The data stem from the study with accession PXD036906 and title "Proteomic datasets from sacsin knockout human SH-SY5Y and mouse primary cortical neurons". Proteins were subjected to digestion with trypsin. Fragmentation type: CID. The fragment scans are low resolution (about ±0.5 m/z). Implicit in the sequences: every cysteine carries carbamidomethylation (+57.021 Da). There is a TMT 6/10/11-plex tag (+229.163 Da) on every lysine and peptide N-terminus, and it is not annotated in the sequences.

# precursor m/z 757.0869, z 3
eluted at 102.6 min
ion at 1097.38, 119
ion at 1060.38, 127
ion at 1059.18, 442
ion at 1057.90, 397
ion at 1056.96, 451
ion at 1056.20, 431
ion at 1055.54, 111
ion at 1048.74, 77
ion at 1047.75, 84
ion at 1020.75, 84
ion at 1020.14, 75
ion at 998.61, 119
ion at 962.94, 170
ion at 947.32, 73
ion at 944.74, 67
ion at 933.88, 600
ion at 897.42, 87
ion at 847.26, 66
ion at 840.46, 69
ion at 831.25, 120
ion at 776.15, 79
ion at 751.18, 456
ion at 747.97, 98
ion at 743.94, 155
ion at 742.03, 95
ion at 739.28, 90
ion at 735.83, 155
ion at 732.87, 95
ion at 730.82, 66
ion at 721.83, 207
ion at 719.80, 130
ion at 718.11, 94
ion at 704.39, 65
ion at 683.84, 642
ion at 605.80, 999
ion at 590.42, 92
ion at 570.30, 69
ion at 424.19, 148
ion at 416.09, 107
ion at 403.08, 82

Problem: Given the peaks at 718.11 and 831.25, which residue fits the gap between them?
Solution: gap=113.14; residue=leucine or isoleucine (L/I); residue mass=113.08

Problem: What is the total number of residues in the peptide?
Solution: 13 residues.

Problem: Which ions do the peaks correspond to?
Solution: 847.26 = y(3) | 424.19 = y(3)^2 | 570.30 = y(5)^2 | 605.80 = y(6)^2 | 719.80 = y(8)^2 | 776.15 = y(9)^2 | 840.46 = y(10)^2 | 897.42 = y(11)^2 | 962.94 = y(12)^2 | 718.11 = b(4) | 831.25 = b(5) | 1059.18 = b(7) | 947.32 = b(12)^2 | 751.18 = prec-H2O^3 | 1060.38 = b(7) iso1

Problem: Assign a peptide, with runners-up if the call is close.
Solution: {"DMNQILDAYENKK": "99%"}

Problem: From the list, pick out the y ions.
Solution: y3, y5, y6, y8, y9, y10, y11 and y12.